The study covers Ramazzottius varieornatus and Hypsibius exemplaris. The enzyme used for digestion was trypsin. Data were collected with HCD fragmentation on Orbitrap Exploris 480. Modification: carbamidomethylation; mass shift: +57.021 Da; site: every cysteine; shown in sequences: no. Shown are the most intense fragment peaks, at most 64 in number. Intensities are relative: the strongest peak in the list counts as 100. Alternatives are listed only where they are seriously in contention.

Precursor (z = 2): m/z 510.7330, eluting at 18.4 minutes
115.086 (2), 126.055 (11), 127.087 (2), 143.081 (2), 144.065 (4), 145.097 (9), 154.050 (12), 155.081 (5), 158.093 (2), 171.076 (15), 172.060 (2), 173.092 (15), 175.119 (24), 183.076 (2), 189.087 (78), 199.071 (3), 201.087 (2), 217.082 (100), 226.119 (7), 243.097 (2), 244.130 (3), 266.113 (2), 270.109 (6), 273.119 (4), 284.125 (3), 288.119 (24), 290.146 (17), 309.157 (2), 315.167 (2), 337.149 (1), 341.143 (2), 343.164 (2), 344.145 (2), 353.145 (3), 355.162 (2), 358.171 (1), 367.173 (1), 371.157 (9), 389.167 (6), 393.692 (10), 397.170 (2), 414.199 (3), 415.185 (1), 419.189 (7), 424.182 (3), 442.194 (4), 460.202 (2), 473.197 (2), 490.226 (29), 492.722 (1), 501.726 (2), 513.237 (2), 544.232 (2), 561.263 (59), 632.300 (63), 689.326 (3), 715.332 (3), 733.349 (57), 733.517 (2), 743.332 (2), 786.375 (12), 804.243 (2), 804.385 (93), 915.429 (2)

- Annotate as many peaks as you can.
  175.119 → y1 +R
290.146 → y2 +D
419.189 → y3 +E
490.226 → y4 +A
561.263 → y5 +A
632.300 → y6 +A
733.349 → y7 +T
367.173 → y7(2+)
804.385 → y8 +A
217.082 → b2 +SE
288.119 → b3 +A
389.167 → b4 +T
460.202 → b5 +A
158.093 → y1-17
273.119 → y2-17
473.197 → y4-17
544.232 → y5-17
715.332 → y7-18
358.171 → y7-18(2+)
786.375 → y8-18
393.692 → y8-18(2+)
199.071 → b2-18
270.109 → b3-18
371.157 → b4-18
442.194 → b5-18
189.087 → a2
501.726 → p-18(2+)
115.086 → int. AA-28
143.081 → int. AA
145.097 → int. AT-28
155.081 → int. AT-18
173.092 → int. AT
183.076 → int. EA-18
201.087 → int. EA
226.119 → int. ATA-18
244.130 → int. ATA
315.167 → int. ATAA

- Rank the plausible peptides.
  * SEATAAAEDR, 99%

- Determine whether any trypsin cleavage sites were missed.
  Zero missed sites.

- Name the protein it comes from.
  Phosphoenolpyruvate carboxykinase [GTP] (RvY_07719-1, A0A1D1VCM3, Ramazzottius varieornatus), residues 509 to 518; the same sequence is also encoded elsewhere (other genes: 1).